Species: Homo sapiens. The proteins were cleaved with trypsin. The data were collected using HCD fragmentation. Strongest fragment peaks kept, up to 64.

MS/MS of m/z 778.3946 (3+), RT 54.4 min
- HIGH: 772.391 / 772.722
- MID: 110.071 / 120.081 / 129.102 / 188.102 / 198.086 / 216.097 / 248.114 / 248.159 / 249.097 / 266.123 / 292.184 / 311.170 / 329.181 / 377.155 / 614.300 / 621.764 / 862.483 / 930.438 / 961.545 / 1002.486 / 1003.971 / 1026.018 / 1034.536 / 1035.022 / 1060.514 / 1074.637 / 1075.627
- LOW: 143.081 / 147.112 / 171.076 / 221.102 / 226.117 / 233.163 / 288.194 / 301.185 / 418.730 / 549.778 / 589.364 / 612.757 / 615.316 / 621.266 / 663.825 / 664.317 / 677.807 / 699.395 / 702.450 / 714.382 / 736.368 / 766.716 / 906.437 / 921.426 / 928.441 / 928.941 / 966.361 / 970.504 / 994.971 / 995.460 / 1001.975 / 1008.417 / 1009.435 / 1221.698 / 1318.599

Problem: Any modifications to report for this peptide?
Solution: Yes - carbamidomethylation on C13.

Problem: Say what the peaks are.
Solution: 147.112 is y1; 248.159 is y2; 589.364 is y5; 702.450 is y6; 862.483 is y7; 961.545 is y8; 1074.637 is y9; 1221.698 is y10; 970.504 is y16^2+; 1034.536 is y17^2+; 266.123 is b2; 129.102 is y1-H2O; 1026.018 is y17-NH3^2+; 248.114 is b2-H2O; 249.097 is b2-NH3; 377.155 is b3-NH3; 966.361 is b8-H2O; 621.266 is b10-H2O^2+; 621.764 is b10-NH3^2+; 677.807 is b11-H2O^2+; 921.426 is b15-NH3^2+; 772.391 is prec-H2O^3+; 772.722 is prec-NH3^3+; 188.102 is internal NT-CO; 198.086 is internal NT-H2O; 216.097 is internal NT; 110.071 is Imm-H; 120.081 is Imm-F

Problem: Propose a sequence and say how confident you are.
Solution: QHQNTMEDKFIVC[+57.0215]LNKVTK - very strong

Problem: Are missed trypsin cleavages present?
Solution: Missed cleavage count: 2; located after K9 and K16.

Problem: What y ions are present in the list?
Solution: y1, y2, y5, y6, y7, y8, y9, y10, y16 and y17.